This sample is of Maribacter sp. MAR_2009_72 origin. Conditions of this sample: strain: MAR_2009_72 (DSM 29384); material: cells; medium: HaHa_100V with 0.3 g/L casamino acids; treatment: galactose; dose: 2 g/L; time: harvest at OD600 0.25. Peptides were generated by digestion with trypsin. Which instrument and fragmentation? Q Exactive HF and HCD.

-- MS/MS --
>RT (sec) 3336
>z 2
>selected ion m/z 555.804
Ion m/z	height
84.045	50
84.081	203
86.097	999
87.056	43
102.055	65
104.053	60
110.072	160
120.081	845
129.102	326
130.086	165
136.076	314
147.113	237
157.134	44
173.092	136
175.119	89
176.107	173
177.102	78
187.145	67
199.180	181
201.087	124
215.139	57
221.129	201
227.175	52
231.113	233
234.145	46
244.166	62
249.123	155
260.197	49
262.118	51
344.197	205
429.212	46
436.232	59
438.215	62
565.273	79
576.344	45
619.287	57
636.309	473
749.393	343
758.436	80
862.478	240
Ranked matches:
- FTLIAENFR, 90%
Mods: none
Bonds covered: 6 of 8
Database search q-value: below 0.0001
Source protein: Ribosomal RNA small subunit methyltransferase H (rsmH, A0ABY0U0Y0)
Location: 66-74
Ions assigned:
ion	m/z
imm. L/I	86.097
imm. F	120.081
y5+	636.309
y6+	749.393
y7+	862.478
b2-H2O+	231.113
b3-H2O+	344.197
a2+	221.129
LI-CO internal	199.180
b2+	249.123
AE-CO internal	173.092
AE internal	201.087
y1+	175.119
y4+	565.273
TL-CO internal	187.145
imm. E	102.055
y3+	436.232
TL internal	215.139
y5-NH3+	619.287
LI internal	227.175
NF internal	262.118
imm. E-H2O	84.045
imm. N	87.056